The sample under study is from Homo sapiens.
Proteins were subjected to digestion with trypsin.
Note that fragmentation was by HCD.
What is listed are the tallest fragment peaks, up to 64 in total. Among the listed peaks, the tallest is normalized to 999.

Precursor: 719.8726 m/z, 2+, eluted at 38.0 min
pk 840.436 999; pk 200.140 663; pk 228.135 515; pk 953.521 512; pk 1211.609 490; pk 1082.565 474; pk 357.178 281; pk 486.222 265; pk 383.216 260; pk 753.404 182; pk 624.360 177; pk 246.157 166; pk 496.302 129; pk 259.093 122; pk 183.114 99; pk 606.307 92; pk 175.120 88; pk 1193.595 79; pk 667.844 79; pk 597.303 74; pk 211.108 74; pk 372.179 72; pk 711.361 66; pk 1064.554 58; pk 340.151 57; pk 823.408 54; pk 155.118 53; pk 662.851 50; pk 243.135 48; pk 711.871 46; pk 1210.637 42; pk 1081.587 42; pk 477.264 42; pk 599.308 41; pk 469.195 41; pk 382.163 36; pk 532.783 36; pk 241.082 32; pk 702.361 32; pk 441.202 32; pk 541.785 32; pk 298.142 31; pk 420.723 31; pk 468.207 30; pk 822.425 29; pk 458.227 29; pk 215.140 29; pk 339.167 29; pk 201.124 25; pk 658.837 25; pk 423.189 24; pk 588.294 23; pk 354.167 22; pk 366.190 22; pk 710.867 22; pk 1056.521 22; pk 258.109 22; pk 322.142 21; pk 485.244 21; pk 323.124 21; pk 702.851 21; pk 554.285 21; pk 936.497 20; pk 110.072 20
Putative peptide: NLEQ[Deamidated]ISEQIHAR
Reliability: firm
Modifications: deamidation on Q4; Theoretical neutral mass: 1437.7212 Da; Error: +6.6 ppm; Cleavages seen: 11 of 11; Source protein: SH3 domain-binding protein 5-like (SH3BP5L, Q7L8J4); Protein positions: 263-274; Precursor neutral mass: 1437.731 Da; Order not fixed by the main ion series: none
Peak identities:
pk 840.436 999 (y7); pk 200.140 663 (a2); pk 228.135 515 (b2); pk 953.521 512 (y8); pk 1211.609 490 (y10); pk 1082.565 474 (y9); pk 357.178 281 (b3); pk 486.222 265 (b4); pk 383.216 260 (y3); pk 753.404 182 (y6); pk 624.360 177 (y5); pk 246.157 166 (y2); pk 496.302 129 (y4); pk 259.093 122 (int EQ[Deamidated]); pk 183.114 99 (int IS-H2O); pk 606.307 92 (y10++); pk 175.120 88 (y1); pk 1193.595 79 (b10); pk 667.844 79 (?); pk 597.303 74 (?); pk 211.108 74 (b2-NH3); pk 372.179 72 (int LEQ[Deamidated]); pk 711.361 66 (precursor-NH3++); pk 1064.554 58 (y9-H2O); pk 340.151 57 (b3-NH3); pk 823.408 54 (y7-NH3); pk 155.118 53 (?); pk 662.851 50 (y11++); pk 243.135 48 (int LE); pk 711.871 46 (?); pk 1210.637 42 (?); pk 1081.587 42 (?); pk 477.264 42 (y8++); pk 599.308 41 (b5); pk 469.195 41 (b4-NH3); pk 382.163 36 (?); pk 532.783 36 (y9-H2O++); pk 241.082 32 (int EQ[Deamidated]-H2O); pk 702.361 32 (?); pk 441.202 32 (?); pk 541.785 32 (y9++); pk 298.142 31 (?); pk 420.723 31 (y7++); pk 468.207 30 (b4-H2O); pk 822.425 29 (y7-H2O); pk 458.227 29 (a4); pk 215.140 29 (int LE-CO); pk 339.167 29 (b3-H2O); pk 201.124 25 (int IS); pk 658.837 25 (?); pk 423.189 24 (?); pk 588.294 23 (b10-H2O++); pk 354.167 22 (int LEQ[Deamidated]-H2O); pk 366.190 22 (y3-NH3); pk 710.867 22 (precursor-H2O++); pk 1056.521 22 (b9); pk 258.109 22 (int EQ); pk 322.142 21 (?); pk 485.244 21 (?); pk 323.124 21 (?); pk 702.851 21 (?); pk 554.285 21 (?); pk 936.497 20 (y8-NH3); pk 110.072 20 (H immonium)